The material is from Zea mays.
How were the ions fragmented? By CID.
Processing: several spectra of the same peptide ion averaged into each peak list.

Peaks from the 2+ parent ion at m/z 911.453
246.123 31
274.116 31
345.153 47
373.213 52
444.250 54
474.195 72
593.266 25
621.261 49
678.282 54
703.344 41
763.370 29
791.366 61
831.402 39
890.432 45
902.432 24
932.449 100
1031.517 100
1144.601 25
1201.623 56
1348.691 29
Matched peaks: 932.449 (y8), 1031.517 (y9), 474.195 (b4), 791.366 (b7), 1201.623 (y11), 444.250 (y4), 678.282 (b6), 373.213 (y3), 621.261 (b5), 345.153 (b3), 890.432 (b8), 703.344 (y6), 831.402 (y7), 274.116 (b2), 246.123 (a2), 763.370 (a7), 1348.691 (y12), 593.266 (a5), 1144.601 (y10), 902.432 (precursor-H2O++)
ID: C[+57.0215]LAEFGIVTQC[+57.0215]VAPTR, 99%
PTMs: carbamidomethylation on C1 and carbamidomethylation on C11 | Elemental formula: C78H128N22O24S2 | Cleavages seen: 11 of 15 | Order not fixed by the main ion series: C1-L2, C11-V12, P14-R16